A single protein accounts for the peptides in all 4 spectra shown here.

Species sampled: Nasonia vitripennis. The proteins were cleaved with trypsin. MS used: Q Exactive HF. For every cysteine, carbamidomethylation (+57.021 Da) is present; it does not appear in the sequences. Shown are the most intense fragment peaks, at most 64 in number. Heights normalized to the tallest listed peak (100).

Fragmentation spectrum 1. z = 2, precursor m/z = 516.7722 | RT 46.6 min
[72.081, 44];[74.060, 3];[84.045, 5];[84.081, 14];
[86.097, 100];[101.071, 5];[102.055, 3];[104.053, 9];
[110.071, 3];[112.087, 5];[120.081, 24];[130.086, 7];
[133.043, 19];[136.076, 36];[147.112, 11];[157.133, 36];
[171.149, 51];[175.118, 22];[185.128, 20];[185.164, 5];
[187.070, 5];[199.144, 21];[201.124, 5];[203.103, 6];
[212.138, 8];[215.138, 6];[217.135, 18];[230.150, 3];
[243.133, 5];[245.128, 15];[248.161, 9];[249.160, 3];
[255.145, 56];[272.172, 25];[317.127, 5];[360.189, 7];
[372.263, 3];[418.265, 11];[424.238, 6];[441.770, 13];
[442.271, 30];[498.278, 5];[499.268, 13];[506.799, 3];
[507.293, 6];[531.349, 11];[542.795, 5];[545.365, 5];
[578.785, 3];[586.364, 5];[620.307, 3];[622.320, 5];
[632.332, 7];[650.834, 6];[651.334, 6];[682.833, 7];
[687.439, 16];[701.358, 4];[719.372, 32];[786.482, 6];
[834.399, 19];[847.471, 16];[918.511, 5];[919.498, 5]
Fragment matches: 147.112 -> y1 +K | 622.320 -> y5 | 719.372 -> y6 +P | 360.189 -> y6 2+ | 834.399 -> y7 +D | 199.144 -> b2 +VV | 130.086 -> y1-NH3 | 201.124 -> y2-NH3 | 701.358 -> y6-H2O | 171.149 -> a2 | 72.081 -> imm. V | 84.045 -> imm. E-H2O | 84.081 -> imm. K-NH3 | 101.071 -> imm. Q | 102.055 -> imm. E | 120.081 -> imm. F
ID: VVDPFQEAK (99%)
Likely interfering peptide: LACGVIGITK (2+, m/z 516.30): 185.128 -> b2 | 248.161 -> y2 | 418.265 -> y4 | 531.349 -> y5 | 687.439 -> y7 | 847.471 -> y8 | 918.511 -> y9

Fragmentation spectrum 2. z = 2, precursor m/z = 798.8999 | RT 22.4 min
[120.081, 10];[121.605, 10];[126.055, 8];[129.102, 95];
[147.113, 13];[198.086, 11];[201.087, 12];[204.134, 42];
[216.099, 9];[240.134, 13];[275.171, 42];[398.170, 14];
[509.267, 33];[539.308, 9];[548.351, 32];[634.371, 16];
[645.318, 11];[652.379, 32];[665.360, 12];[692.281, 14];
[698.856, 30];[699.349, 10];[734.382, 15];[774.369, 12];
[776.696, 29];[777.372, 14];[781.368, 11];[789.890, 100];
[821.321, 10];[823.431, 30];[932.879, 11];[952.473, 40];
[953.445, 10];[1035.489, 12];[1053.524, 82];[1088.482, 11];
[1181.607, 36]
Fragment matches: 147.113 -> y1 +K | 204.134 -> y2 +G | 275.171 -> y3 +A | 509.267 -> y5 +SF | 665.360 -> y7 +GV | 823.431 -> y9 +GT | 952.473 -> y10 +E | 1053.524 -> y11 +T | 1181.607 -> y12 +K | 698.856 -> y14 2+ +SQ | 734.382 -> y15 2+ +A | 201.087 -> b2 +EA | 645.318 -> b6 | 774.369 -> b7 +E | 129.102 -> y1-H2O | 398.170 -> b4-H2O | 789.890 -> prec-H2O 2+ | 198.086 -> int. SQ-H2O | 216.099 -> int. SQ | 120.081 -> imm. F
ID: EASQKTEGTGVSFAGK (99%)

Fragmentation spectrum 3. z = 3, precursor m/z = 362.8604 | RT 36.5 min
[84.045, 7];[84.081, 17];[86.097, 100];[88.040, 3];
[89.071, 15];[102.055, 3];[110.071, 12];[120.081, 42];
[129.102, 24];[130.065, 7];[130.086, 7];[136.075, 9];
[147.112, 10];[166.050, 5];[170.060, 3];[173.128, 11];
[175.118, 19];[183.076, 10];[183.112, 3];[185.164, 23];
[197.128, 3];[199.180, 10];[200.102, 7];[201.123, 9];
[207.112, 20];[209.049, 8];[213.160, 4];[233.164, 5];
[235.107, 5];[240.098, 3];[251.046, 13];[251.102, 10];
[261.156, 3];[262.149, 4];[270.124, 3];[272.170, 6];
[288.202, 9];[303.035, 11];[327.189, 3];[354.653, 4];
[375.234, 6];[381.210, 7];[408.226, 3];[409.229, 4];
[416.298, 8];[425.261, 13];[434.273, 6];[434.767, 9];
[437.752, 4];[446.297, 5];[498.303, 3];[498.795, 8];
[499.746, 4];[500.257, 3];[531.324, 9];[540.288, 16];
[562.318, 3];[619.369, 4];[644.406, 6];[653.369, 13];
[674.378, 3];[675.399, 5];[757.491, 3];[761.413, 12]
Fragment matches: 175.118 -> y1 +R | 288.202 -> y2 +I | 425.261 -> y3 +H | 540.288 -> y4 +D | 653.369 -> y5 +I | 327.189 -> y5 2+ | 200.102 -> b2 +AQ | 183.076 -> b2-NH3 | 84.045 -> imm. Q-NH3 | 86.097 -> imm. L/I | 88.040 -> imm. D | 110.071 -> imm. H | 120.081 -> imm. F
ID: AQSFIDHIR (99%)

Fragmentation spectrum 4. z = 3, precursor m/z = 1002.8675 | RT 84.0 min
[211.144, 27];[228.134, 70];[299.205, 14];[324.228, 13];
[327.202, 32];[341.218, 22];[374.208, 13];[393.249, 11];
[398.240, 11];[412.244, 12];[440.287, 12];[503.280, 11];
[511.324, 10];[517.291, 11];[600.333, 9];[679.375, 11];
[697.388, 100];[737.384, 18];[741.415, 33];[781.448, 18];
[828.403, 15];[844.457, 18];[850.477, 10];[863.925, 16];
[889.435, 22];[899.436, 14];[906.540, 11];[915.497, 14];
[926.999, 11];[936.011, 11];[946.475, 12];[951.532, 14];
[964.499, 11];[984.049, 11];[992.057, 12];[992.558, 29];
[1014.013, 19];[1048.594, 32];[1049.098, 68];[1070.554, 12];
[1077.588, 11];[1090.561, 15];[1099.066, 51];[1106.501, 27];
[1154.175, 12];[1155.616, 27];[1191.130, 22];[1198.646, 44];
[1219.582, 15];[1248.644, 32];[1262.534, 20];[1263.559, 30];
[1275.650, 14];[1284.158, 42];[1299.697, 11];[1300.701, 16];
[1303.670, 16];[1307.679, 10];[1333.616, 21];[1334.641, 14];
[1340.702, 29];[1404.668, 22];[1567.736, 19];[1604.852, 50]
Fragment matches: 503.280 -> y4 | 737.384 -> y6 +SF | 850.477 -> y7 +L | 964.499 -> y8 +N | 1077.588 -> y9 +L | 1307.679 -> y11 +TE | 1604.852 -> y14 +PSL | 1014.013 -> y18 2+ | 1070.554 -> y19 2+ +I | 1099.066 -> y20 2+ +G | 1155.616 -> y21 2+ +L | 1191.130 -> y22 2+ +A | 1248.644 -> y23 2+ +D | 1284.158 -> y24 2+ +A | 1340.702 -> y25 2+ +L | 228.134 -> b3 +GAV | 327.202 -> b4 +V | 440.287 -> b5 +L | 511.324 -> b6 +A | 697.388 -> b8 +DA | 1090.561 -> y20-NH3 2+ | 1275.650 -> y24-NH3 2+ | 679.375 -> b8-H2O | 299.205 -> a4 | 341.218 -> int. LNL | 398.240 -> int. LGIN
ID: GAVVLADALGINGNHPSLTELNLSFNEIK (99%)

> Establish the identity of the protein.
Ran-GTPase activating protein 1 C-terminal domain-containing protein (100122043, A0A7M7HD47).

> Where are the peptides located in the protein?
EASQKTEGTGVSFAGK (15-30), GAVVLADALGINGNHPSLTELNLSFNEIK (284-312), AQSFIDHIR (434-442), VVDPFQEAK (566-574).

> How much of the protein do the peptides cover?
63 of 587 residues; coverage 11%.